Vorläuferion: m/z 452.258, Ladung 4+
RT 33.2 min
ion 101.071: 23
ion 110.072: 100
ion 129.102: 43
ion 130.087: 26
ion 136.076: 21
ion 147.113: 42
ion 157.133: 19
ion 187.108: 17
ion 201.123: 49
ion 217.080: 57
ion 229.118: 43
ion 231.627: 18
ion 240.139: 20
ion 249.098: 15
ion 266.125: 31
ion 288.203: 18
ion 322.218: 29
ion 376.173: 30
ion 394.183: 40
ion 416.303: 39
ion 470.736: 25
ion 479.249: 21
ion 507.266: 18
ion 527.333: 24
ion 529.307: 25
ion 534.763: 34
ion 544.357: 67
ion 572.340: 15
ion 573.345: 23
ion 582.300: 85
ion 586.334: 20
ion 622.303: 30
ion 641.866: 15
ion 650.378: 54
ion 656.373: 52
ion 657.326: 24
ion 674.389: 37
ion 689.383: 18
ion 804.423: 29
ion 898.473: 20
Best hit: HQQISGRLQDVQIRK [almost certain]
Elemental formula: C76H132N28O23
Cleavages seen: 7 of 14
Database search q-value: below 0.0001
Neutral mass: 1805.003 Da
Fragment assignments:
ion 101.071: 23 [Q immonium]
ion 110.072: 100 [H immonium]
ion 129.102: 43 [y1-H2O]
ion 130.087: 26 [y1-NH3]
ion 136.076: 21 [?]
ion 147.113: 42 [y1]
ion 157.133: 19 [?]
ion 187.108: 17 [?]
ion 201.123: 49 [int(IS)]
ion 217.080: 57 [?]
ion 229.118: 43 [?]
ion 231.627: 18 [?]
ion 240.139: 20 [?]
ion 249.098: 15 [b2-NH3]
ion 266.125: 31 [b2]
ion 288.203: 18 [?]
ion 322.218: 29 [y5++]
ion 376.173: 30 [b3-H2O]
ion 394.183: 40 [b3]
ion 416.303: 39 [y3]
ion 470.736: 25 [?]
ion 479.249: 21 [?]
ion 507.266: 18 [b4]
ion 527.333: 24 [y4-NH3]
ion 529.307: 25 [?]
ion 534.763: 34 [?]
ion 544.357: 67 [y4]
ion 572.340: 15 [?]
ion 573.345: 23 [?]
ion 582.300: 85 [b10++]
ion 586.334: 20 [?]
ion 622.303: 30 [?]
ion 641.866: 15 [y11-NH3++]
ion 650.378: 54 [y11++]
ion 656.373: 52 [?]
ion 657.326: 24 [?]
ion 674.389: 37 [?]
ion 689.383: 18 [?]
ion 804.423: 29 [?]
ion 898.473: 20 [?]

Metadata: This one is from Mus musculus. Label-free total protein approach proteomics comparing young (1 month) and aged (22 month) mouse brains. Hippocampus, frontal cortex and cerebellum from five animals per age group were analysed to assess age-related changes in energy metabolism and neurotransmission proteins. Sample conditions: strain: C57BL/10J; extract: SDS lysate, MED FASP LysC and trypsin digest. Cleavage enzyme: trypsin. Peptides were fragmented with HCD and the spectra were recorded on Q Exactive HF.